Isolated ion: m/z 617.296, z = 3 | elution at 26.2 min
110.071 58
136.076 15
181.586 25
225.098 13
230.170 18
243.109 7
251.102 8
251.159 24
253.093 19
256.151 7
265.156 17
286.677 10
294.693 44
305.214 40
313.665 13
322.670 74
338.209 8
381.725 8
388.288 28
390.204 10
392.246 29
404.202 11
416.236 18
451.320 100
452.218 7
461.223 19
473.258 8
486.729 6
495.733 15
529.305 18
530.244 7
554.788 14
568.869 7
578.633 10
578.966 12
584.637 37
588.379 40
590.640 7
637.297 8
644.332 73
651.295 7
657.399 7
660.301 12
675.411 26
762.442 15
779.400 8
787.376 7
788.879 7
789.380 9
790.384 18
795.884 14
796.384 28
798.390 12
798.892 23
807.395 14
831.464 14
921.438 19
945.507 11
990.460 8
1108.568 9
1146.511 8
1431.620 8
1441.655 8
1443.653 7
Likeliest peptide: (tmtpro)-SHDYNS(ph)SSHK(tmtpro)
Confidence: near certain, 99%
Elemental formula: C63[13C]14H119N18[15N]4O28P; Calculated monoisotopic mass: 1848.8653 Da; Cleavages seen: 9 of 9; Taxon: Plasmodium falciparum; Measured neutral mass: 1848.866 Da; Residues whose order the peaks leave open: none
Matched peaks:
- imm. H, 110.071
- imm. Y, 136.076
- internal SH, 225.098
- internal HD, 253.093
- b2-H2O++, 256.151
- b2++, 265.156
- y2++, 294.693
- cleaved tag, 305.214
- b3-H2O++, 313.665
- b3++, 322.670
- y3++, 338.209
- y4++, 381.725
- b1, 392.246
- b4++, 404.202
- y5-H3PO4++, 416.236
- y1, 451.320
- b5-H2O++, 452.218
- b5++, 461.223
- y6-H3PO4++, 473.258
- b6-H3PO4++, 495.733
- b2, 529.305
- y7-H3PO4++, 554.788
- parent-H3PO4+++, 584.637
- y2, 588.379
- b3, 644.332
- b9-H3PO4++, 651.295
- y3-H2O, 657.399
- y3, 675.411
- y4, 762.442
- a4, 779.400
- b4-H2O, 789.380
- b4, 807.395
- y5-H3PO4, 831.464
- b5, 921.438
- y6-H3PO4, 945.507
- b6-H3PO4, 990.460
- y7-H3PO4, 1108.568

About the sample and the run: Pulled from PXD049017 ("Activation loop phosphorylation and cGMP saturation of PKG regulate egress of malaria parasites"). The origin of the sample is Plasmodium falciparum 3D7. Proteolytic enzyme: trypsin. The instrument in this experiment was Orbitrap Eclipse; ions were fragmented by HCD.